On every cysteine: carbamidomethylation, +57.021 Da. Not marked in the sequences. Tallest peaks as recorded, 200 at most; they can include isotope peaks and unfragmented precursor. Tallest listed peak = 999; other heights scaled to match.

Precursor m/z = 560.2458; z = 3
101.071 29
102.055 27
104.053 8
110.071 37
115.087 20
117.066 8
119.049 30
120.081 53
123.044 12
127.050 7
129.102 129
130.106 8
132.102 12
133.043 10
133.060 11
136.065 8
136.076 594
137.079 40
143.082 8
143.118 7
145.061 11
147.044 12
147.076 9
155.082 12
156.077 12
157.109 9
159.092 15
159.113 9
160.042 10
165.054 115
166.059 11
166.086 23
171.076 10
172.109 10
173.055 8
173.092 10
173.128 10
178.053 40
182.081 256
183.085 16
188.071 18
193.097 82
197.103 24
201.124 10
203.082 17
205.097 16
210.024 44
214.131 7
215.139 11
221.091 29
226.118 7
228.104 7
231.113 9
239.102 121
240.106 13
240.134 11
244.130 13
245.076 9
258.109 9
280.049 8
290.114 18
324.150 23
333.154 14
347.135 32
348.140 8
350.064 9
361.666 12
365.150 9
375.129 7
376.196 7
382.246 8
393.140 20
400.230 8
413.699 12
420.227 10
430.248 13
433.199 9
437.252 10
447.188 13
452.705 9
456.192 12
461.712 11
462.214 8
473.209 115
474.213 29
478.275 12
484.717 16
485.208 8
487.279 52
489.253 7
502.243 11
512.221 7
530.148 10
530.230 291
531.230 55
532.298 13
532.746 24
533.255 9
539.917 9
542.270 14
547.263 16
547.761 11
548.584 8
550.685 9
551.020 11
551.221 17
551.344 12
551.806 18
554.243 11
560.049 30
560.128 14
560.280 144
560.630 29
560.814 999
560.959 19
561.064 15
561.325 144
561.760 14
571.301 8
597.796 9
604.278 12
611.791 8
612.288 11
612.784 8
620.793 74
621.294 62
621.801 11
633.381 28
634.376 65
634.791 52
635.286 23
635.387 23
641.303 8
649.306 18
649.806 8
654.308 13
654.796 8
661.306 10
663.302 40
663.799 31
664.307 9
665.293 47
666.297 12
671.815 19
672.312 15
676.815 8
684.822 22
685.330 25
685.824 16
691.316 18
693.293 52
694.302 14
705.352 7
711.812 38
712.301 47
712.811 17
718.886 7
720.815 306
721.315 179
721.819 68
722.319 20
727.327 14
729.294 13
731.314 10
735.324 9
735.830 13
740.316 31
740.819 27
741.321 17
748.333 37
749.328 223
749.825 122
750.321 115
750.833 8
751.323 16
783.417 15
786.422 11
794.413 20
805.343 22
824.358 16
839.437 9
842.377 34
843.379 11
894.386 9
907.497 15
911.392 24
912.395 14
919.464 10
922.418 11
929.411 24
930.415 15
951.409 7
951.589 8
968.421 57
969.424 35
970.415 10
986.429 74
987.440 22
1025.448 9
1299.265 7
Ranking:
1. RGGSDGYGSGR(me)GFGDGY 0.85
2. another sequence or form 0.15
Modifications: methylation on R11; Theoretical neutral mass: 1677.7132 Da; Mass error: +1.4 ppm; From protein: Heterogeneous nuclear ribonucleoproteins A2/B1 (HNRNPA2B1, P22626); Position in protein: 228-244; Protein's organism: Homo sapiens; Measured neutral mass: 1677.716 Da
Assignments:
mz,ion
117.066,internal GS-CO
120.081,imm(F)
127.050,internal GS-H2O
136.076,imm(Y)
137.079,imm(Y) isotope
145.061,internal GS
173.055,internal DG
182.081,y1+
183.085,y1+ isotope
197.103,b2-NH3+
205.097,internal GF
214.131,b2+
221.091,y2-H2O+
228.104,b5-H2O++
239.102,y2+
240.106,y2+ isotope
393.140,y4-H2O+
473.209,b5+
474.213,b5+ isotope
484.717,y10-H2O++
485.208,y10-NH3++
512.221,b6-H2O+
530.230,b6+
531.230,b6+ isotope
532.746,b11++
554.243,p-H2O+++
634.791,b13++
663.302,b14++
663.799,b14++ isotope
693.293,b7+
694.302,b7+ isotope
711.812,b15-H2O++
712.301,b15-NH3++
720.815,b15++
721.315,b15++ isotope
721.819,b15++ 2nd isotope
722.319,b15++ 3rd isotope
740.316,b16-H2O++
740.819,b16-H2O++ isotope
741.321,b16-H2O++ 2nd isotope
749.328,b16++
749.825,b16++ isotope
750.321,b16++ 2nd isotope
842.377,y8+
843.379,y8+ isotope
911.392,y9-H2O+
912.395,y9-H2O+ isotope
929.411,y9+
930.415,y9+ isotope
968.421,y10-H2O+
969.424,y10-H2O+ isotope
986.429,y10+
987.440,y10+ isotope

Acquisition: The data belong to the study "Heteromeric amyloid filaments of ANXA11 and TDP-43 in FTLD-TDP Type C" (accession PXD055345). Organism: Homo sapiens. Conditions of this sample: material: prefrontal cortex, sarkosyl-insoluble filament extract; clinical group: FTLD-TDP type C; extract: sarkosyl-insoluble, chymotrypsin digest; fraction: 2. The enzyme used for digestion was chymotrypsin. MS/MS on Q Exactive Plus, fragmentation by HCD.